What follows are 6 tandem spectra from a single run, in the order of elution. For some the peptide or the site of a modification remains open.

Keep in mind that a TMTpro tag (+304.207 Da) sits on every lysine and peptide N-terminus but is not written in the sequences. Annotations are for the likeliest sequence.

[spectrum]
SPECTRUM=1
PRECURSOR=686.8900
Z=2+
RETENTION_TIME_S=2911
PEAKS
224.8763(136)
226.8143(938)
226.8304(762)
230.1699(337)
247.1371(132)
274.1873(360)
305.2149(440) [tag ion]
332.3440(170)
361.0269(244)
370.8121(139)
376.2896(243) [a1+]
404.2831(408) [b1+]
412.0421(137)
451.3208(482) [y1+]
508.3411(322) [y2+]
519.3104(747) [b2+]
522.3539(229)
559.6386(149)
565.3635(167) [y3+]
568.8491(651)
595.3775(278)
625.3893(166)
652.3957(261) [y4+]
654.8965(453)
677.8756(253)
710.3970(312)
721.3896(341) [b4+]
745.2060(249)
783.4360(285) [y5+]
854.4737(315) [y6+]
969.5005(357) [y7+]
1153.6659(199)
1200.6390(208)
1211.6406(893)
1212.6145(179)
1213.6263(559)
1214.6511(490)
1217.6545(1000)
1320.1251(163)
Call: VN(+0.98)AMSGGK (99%)
Chemical formula: C46[13C]14H103N11[15N]4O18S
Calculated monoisotopic mass: 1371.7677 Da
Bond coverage: 7 of 7

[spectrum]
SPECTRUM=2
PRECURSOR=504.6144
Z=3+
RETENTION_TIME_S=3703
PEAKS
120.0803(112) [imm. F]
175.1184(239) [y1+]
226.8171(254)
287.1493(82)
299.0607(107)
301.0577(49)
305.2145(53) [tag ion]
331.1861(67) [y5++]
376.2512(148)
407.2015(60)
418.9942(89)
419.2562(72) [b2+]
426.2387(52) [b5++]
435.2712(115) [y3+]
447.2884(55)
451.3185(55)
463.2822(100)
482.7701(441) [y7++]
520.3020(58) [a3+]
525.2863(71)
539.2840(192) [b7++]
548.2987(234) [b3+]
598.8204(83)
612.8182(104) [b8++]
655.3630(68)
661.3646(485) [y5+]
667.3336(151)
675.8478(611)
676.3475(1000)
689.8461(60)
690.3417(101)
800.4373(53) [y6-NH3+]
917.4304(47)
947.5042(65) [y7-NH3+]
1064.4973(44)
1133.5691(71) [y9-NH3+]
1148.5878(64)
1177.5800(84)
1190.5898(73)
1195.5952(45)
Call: GGQ(+0.98)FRPEFLR (99%)
Chemical formula: C63[13C]7H107N17[15N]2O18
Calculated monoisotopic mass: 1510.8217 Da
Bond coverage: 6 of 9

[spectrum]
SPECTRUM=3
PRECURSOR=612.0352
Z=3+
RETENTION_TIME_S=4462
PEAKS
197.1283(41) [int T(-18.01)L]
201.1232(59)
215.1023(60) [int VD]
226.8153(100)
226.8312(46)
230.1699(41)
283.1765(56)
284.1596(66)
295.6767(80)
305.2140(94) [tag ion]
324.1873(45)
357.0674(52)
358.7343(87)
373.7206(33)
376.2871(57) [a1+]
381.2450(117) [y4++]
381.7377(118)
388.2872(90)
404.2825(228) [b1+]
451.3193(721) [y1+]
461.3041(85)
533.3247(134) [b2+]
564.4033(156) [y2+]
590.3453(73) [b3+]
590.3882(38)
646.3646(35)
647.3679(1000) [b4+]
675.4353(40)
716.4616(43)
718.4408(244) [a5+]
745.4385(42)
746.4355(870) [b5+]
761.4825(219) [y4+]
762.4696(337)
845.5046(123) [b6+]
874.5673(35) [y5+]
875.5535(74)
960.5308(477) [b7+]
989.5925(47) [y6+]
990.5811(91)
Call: VEGGVVDLNT(-18.01)LK (85%)
Chemical formula: C70[13C]14H142N16[15N]4O24
Calculated monoisotopic mass: 1833.0857 Da
Bond coverage: 10 of 11

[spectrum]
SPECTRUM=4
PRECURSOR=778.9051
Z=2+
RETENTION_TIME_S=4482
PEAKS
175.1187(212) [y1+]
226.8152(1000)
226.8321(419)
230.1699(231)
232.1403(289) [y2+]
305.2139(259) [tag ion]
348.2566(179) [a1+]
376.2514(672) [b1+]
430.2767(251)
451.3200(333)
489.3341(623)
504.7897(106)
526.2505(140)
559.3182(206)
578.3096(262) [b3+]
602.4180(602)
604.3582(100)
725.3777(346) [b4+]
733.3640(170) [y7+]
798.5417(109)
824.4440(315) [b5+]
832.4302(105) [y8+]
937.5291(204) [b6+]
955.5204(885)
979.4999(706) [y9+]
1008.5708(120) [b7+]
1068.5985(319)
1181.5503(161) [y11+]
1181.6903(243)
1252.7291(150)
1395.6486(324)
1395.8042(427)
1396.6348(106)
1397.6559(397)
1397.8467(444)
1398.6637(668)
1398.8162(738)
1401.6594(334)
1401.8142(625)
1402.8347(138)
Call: ASDFVLAMGQ(+0.98)GR (95%)
Chemical formula: C61[13C]7H110N16[15N]2O21S
Calculated monoisotopic mass: 1555.7989 Da
Bond coverage: 8 of 11

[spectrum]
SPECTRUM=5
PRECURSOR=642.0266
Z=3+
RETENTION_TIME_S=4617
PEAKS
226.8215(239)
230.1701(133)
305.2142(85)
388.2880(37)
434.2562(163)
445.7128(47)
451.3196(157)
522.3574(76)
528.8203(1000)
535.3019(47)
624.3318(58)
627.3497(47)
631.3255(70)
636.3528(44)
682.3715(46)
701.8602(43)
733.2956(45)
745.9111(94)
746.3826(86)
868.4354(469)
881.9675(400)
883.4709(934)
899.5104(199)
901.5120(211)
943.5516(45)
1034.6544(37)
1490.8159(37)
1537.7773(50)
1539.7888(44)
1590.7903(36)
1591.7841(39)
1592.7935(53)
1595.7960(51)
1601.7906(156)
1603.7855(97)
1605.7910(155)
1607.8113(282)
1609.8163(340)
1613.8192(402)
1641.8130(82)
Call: no reliable match

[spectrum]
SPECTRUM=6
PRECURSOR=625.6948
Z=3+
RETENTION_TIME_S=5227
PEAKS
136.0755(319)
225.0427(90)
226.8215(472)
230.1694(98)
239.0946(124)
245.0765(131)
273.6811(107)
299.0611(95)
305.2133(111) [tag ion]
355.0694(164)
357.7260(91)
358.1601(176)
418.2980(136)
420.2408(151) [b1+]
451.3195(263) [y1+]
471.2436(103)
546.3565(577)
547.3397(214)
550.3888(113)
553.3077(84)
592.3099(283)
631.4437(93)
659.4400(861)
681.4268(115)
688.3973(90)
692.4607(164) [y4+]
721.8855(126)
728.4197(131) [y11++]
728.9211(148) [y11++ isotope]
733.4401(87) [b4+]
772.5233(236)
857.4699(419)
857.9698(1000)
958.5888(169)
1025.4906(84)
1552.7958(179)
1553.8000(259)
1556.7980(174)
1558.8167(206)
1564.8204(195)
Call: DSILEAIDAGIK with a sodium ion in place of a proton (+21.982 Da) (unlocalised) (40%)

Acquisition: Proteins were subjected to digestion with trypsin. Instrument | Orbitrap Fusion Lumos.